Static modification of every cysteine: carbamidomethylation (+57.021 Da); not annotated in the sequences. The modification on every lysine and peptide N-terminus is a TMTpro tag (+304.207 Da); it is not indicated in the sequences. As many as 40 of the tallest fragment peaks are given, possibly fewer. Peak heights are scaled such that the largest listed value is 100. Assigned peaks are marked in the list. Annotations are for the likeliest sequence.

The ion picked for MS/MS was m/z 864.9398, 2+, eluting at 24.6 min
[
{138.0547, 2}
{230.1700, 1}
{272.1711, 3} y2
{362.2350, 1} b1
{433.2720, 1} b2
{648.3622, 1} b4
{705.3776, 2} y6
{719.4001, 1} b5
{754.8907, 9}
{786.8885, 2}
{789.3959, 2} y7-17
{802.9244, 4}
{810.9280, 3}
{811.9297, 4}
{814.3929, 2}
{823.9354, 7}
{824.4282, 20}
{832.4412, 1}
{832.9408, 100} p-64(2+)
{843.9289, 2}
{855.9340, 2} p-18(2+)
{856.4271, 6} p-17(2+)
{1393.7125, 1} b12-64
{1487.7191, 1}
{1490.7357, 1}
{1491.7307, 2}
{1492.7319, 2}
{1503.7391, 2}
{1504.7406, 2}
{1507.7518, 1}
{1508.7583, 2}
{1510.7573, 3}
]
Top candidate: GASQAGM(ox)TGYGRPR [90%]
Formula: C65[13C]7H118N22[15N]2O23S | Calculated mass: 1727.8698 Da | Matched intensity: 62% | Bond coverage: 6 of 13 | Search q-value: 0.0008 | Organism: Homo sapiens | Measured neutral mass: 1727.865 Da | Residues the ladder does not order: S3-Q4, G6-T8, G9-R12, P13-R14

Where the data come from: organism=Homo sapiens. Protease used: trypsin. The mass spectrometer used was Orbitrap Exploris 480, with HCD as the fragmentation method.